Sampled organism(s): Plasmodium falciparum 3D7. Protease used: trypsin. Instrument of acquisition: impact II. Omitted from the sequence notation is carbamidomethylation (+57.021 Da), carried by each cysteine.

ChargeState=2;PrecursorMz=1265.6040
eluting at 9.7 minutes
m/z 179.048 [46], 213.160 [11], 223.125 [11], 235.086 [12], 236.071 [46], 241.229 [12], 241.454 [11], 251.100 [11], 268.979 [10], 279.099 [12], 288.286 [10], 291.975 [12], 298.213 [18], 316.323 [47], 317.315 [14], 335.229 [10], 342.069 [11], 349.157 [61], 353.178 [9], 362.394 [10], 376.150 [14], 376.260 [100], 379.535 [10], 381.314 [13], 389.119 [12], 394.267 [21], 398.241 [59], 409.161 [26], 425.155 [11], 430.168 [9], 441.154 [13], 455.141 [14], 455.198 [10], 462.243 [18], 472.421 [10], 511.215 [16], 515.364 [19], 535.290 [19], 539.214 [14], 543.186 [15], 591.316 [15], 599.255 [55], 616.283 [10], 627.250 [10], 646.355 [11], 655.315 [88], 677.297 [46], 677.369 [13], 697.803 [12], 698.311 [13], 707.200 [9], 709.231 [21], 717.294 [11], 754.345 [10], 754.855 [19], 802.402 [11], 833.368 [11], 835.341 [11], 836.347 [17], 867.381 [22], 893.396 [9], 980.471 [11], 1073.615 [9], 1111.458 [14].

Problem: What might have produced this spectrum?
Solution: DYPYSQIDEFWNNLVLAIIGC
Estimated confidence: very strong, 99%
Alternative assignments: nothing close

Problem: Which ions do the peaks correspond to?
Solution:
179.048: y1
236.071: y2
251.100: a2
279.099: b2
298.213: int LAI
349.157: y3
376.150: b3
462.243: y4
511.215: a4
539.214: b4
646.355: y6
867.381: b7
1111.458: b9

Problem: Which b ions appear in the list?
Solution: b2, b3, b4, b7 and b9.

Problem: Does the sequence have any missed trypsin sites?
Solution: No site was missed.

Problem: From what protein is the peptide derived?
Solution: Eukaryotic translation initiation factor 4E (PF3D7_0315100, O97266), residues 134 to 154.